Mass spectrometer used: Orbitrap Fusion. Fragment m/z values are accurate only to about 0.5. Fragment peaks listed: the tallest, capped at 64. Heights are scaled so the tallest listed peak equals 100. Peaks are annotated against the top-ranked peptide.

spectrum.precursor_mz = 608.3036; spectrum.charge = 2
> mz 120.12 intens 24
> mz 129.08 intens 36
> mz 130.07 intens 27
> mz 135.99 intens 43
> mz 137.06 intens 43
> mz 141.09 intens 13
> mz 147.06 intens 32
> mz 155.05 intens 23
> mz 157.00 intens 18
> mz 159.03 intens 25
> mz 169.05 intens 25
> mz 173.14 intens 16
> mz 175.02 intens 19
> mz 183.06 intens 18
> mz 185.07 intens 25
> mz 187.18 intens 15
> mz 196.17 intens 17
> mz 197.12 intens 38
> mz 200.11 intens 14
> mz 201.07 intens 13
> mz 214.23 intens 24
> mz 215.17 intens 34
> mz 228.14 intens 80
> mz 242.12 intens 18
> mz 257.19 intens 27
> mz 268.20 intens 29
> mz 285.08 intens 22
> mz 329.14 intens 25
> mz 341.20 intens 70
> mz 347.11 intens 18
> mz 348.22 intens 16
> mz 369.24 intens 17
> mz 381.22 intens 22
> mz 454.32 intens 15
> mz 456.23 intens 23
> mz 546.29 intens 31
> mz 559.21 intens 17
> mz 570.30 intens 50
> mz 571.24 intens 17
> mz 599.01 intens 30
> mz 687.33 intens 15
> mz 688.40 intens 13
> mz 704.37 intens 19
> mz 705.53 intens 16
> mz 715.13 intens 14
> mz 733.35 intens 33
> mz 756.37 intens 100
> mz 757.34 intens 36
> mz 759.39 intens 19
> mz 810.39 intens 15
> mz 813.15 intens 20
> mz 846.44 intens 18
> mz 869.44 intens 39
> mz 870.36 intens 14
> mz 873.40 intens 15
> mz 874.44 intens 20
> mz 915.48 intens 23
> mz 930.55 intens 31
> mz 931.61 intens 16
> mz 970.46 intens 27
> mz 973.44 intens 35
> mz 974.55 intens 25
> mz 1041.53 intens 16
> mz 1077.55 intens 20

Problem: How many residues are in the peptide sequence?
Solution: It has 11 residues.

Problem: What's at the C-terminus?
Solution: Arginine (R).

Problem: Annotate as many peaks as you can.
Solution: a2+ (147.06) | b2-H2O+ (157.00) | imm(W) (159.03) | b2+ (175.02) | y1+ (185.07) | b3-H2O+ (228.14) | b4-H2O+ (329.14) | b4+ (347.11) | y3+ (369.24) | y4+ (456.23) | y5+ (570.30) | y5+ isotope (571.24) | y6+ (756.37) | y6+ isotope (757.34) | y7+ (869.44) | y7+ isotope (870.36) | y8+ (970.46) | y9+ (1041.53)

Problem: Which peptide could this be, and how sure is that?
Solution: SSATLWNSPSR[Label:13C(6)15N(4)]
P(correct): 99%

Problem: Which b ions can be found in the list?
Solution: b2 and b4.